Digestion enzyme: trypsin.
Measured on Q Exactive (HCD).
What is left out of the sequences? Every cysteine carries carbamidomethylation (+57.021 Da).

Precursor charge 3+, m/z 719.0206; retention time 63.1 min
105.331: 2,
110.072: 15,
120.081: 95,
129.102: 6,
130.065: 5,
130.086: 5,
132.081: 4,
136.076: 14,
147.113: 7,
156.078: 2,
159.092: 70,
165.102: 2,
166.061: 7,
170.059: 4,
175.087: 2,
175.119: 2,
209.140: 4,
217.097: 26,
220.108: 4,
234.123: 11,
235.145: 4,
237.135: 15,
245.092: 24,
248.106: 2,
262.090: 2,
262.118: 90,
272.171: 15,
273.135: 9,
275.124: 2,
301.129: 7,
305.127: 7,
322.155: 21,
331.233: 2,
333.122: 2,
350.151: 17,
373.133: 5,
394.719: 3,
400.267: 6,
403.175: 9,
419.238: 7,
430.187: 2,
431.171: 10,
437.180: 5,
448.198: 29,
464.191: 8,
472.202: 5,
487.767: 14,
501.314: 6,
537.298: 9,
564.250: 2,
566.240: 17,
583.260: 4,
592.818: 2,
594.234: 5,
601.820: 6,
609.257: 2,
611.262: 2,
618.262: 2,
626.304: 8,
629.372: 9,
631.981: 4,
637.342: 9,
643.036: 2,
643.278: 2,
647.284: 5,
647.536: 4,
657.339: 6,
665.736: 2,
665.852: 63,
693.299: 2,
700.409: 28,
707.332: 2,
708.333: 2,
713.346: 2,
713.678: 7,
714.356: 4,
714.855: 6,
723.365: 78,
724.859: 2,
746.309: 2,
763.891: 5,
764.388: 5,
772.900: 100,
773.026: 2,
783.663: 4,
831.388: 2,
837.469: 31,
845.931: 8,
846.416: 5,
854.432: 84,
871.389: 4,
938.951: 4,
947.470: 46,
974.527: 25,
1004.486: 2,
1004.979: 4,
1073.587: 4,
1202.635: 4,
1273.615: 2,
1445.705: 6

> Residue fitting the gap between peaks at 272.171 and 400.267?
Peak-to-peak difference 128.096; matches lysine (K), residue mass 128.095.

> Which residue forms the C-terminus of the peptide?
It is arginine (R).

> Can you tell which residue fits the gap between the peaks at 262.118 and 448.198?
The gap equals 186.080 and corresponds to tryptophan (W), which has a residue mass of 186.079.

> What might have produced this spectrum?
1. FNWYVN[+0.9840]GAEVHHAQTKPR (secure)

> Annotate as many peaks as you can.
y1+	175.12
y2+	272.17
y3+	400.27
y4+	501.31
y5+	629.37
y6+	700.41
y7+	837.47
y7++	419.24
y8+	974.53
y8++	487.77
y9+	1073.59
y9++	537.30
y10+	1202.64
y10++	601.82
y11++	637.34
y12++	665.85
y13++	723.37
y14++	772.90
y15++	854.43
y16++	947.47
y16+++	631.98
y17++	1004.49
b2+	262.12
b3+	448.20
b4+	611.26
y10-H2O++	592.82
y12-NH3++	657.34
y13-H2O++	714.36
y13-NH3++	714.86
y14-H2O++	763.89
y14-NH3++	764.39
y16-NH3++	938.95
b2-NH3+	245.09
b3-H2O+	430.19
b3-NH3+	431.17
b4-NH3+	594.23
b5-NH3+	693.30
a2+	234.12
precursor-NH3+++	713.35
internal VH-CO	209.14
internal VH	237.14
internal NW-CO	273.14
internal HH	275.12
internal NW	301.13
internal WY-CO	322.16
internal WY	350.15
internal N[+0.9840]GAE	373.13
internal NWY	464.19
imm. H	110.07
imm. F	120.08
imm. Y	136.08
imm. W	159.09
y17++ isotope	1004.98